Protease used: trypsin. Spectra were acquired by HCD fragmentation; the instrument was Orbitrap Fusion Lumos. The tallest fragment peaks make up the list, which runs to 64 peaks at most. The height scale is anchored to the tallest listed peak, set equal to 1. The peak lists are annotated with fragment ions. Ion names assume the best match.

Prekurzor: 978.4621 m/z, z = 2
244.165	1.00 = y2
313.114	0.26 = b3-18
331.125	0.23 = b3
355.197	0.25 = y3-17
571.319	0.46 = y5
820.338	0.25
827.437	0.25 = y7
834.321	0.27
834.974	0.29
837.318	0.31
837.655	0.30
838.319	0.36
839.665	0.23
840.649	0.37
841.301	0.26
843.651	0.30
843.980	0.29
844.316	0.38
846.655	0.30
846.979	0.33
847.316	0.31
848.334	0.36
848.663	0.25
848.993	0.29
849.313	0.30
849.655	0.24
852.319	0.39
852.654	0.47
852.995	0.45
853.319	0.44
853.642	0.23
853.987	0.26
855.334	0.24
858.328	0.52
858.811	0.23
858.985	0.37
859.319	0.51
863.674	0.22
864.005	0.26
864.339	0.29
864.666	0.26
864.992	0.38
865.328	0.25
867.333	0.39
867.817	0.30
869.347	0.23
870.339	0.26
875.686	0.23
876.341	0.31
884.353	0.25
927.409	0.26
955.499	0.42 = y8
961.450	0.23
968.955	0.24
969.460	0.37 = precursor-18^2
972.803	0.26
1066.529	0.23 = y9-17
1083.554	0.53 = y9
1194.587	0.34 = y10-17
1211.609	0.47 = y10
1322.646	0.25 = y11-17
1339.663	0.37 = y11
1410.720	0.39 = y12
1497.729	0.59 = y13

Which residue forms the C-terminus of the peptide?
K (lysine).

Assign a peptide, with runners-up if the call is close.
* DSQQSAQQQQQQAQQPK	almost certain

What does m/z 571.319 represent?
mz=571.319; ion=y5; description=the last 5 residues (AQQPK), charge 1+

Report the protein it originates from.
Cyclin-K (Ccnk, O88874), residues 306 to 322.

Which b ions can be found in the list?
b3.